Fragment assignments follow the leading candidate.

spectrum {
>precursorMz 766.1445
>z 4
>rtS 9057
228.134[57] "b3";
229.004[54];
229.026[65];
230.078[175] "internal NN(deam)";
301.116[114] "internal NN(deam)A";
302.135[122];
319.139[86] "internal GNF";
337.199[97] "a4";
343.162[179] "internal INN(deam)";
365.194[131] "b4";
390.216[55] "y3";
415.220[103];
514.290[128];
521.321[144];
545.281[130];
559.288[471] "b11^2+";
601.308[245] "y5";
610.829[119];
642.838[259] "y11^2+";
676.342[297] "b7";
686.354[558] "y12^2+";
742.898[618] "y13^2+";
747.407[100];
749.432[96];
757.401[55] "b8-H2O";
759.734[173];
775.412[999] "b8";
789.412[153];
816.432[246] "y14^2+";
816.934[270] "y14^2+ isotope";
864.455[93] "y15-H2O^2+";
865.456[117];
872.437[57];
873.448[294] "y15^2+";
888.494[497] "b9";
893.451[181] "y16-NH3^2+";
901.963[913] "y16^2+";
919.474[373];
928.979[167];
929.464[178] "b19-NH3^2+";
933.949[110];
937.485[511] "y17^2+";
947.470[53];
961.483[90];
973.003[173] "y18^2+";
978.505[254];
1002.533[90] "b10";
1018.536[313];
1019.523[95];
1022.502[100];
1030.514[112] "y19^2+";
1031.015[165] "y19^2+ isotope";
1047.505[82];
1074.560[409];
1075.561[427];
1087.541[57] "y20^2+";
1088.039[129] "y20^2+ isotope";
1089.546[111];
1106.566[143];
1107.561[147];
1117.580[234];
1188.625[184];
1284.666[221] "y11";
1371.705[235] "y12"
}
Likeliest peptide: VAGHPDVVINN(deam)AAGNFISPSERLTPNGWK (prob. 98%)
Modified residues: deamidation on N11 | Explained intensity: 64% | Bond coverage: 16 of 28 | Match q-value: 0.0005 | Residues whose order the peaks leave open: V1-G3, P5-V7, P19-T24, P25-N26, G27-K29

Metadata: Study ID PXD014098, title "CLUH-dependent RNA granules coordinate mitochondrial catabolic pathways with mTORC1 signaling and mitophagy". The sample analysed here came from Mus musculus. Sample details: material: primary hepatocytes; genotype: liver-specific Cluh knockout. Proteins were digested with trypsin. Spectra from Q Exactive, fragmentation method HCD.